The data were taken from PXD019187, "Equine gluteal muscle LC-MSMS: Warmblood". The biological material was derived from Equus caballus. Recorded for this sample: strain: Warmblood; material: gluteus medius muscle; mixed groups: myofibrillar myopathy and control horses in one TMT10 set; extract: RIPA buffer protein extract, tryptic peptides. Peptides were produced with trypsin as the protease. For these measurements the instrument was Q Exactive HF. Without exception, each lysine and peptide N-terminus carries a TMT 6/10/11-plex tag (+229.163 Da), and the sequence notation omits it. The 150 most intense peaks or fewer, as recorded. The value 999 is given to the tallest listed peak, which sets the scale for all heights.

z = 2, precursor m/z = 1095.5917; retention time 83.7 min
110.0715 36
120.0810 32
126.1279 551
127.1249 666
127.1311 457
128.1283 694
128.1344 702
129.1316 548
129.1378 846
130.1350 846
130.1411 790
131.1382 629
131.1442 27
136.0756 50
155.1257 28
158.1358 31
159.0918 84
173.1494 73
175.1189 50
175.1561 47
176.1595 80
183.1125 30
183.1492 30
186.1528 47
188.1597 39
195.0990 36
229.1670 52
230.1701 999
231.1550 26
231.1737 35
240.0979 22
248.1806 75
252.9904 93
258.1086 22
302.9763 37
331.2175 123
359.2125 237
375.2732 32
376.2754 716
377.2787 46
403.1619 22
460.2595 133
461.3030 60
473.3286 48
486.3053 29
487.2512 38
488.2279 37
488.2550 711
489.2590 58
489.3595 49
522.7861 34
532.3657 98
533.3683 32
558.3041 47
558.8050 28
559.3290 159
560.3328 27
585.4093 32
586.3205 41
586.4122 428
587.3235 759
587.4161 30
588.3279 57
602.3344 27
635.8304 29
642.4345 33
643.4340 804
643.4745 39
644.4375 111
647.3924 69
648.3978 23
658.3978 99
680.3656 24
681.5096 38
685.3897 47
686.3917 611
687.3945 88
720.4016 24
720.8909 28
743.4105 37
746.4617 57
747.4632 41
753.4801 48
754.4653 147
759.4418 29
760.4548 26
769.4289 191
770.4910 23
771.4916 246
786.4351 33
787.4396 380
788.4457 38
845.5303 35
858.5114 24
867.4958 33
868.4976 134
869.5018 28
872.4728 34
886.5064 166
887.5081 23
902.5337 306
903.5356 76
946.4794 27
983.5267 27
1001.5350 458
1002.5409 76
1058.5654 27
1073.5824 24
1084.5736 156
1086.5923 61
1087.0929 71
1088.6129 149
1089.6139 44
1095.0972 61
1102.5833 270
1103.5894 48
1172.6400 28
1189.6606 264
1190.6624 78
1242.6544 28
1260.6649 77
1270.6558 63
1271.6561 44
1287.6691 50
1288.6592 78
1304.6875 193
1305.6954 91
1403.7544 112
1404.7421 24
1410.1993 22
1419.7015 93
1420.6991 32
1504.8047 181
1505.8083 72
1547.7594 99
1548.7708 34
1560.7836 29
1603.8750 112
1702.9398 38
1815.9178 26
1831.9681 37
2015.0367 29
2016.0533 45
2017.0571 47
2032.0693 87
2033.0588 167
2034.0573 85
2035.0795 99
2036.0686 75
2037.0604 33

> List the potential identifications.
EEVVTVDTWMQGPLK
Probability correct: 99%

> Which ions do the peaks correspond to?
126.13 [tag reporter]; 127.12 [tag reporter]; 127.13 [tag reporter]; 128.13 [tag reporter]; 128.13 [tag reporter]; 129.13 [tag reporter]; 129.14 [tag reporter]; 130.14 [tag reporter]; 130.14 [tag reporter]; 131.14 [tag reporter]; 131.14 [tag reporter]; 159.09 [imm W]; 230.17 [cleaved tag]; 231.17 [cleaved tag 13C]; 331.22 [a1]; 359.21 [b1]; 376.28 [y1]; 377.28 [y1 13C]; 403.16 [internal DTW]; 460.26 [a2]; 488.26 [b2]; 489.26 [b2 13C]; 489.36 [y2]; 559.33 [a3]; 560.33 [a3 13C]; 586.41 [y3]; 587.32 [b3]; 587.42 [y3 13C]; 588.33 [b3 13C]; 643.43 [y4]; 644.44 [y4 13C]; 658.40 [a4]; 686.39 [b4]; 687.39 [b4 13C]; 754.47 [y5-NH3]; 759.44 [a5]; 760.45 [a5 13C]; 769.43 [b5-H2O]; 771.49 [y5]; 787.44 [b5]; 788.45 [b5 13C]; 858.51 [a6]; 868.50 [b6-H2O]; 869.50 [b6-H2O 13C]; 886.51 [b6]; 887.51 [b6 13C]; 902.53 [y6]; 903.54 [y6 13C]; 983.53 [b7-H2O]; 1001.54 [b7]; 1002.54 [b7 13C]; 1084.57 [b8-H2O]; 1086.59 [parent-H2O^2+]; 1087.09 [parent-H2O^2+ 13C]; 1088.61 [y7]; 1089.61 [y7 13C]; 1102.58 [b8]; 1103.59 [b8 13C]; 1172.64 [y8-NH3]; 1189.66 [y8]; 1190.66 [y8 13C]; 1260.66 [a9]; 1270.66 [b9-H2O]; 1271.66 [b9-H2O 13C]; 1287.67 [y9-NH3]; 1288.66 [b9]; 1304.69 [y9]; 1305.70 [y9 13C]; 1403.75 [y10]; 1404.74 [y10 13C]; 1419.70 [b10]; 1420.70 [b10 13C]; 1504.80 [y11]; 1505.81 [y11 13C]; 1547.76 [b11]; 1548.77 [b11 13C]; 1603.88 [y12]; 1702.94 [y13]; 1831.97 [y14]

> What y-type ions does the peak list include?
y1, y2, y3, y4, y5, y6, y7, y8, y9, y10, y11, y12, y13 and y14.

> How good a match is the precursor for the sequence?
The error is -5.4 ppm relative to the theoretical m/z of 1095.5977.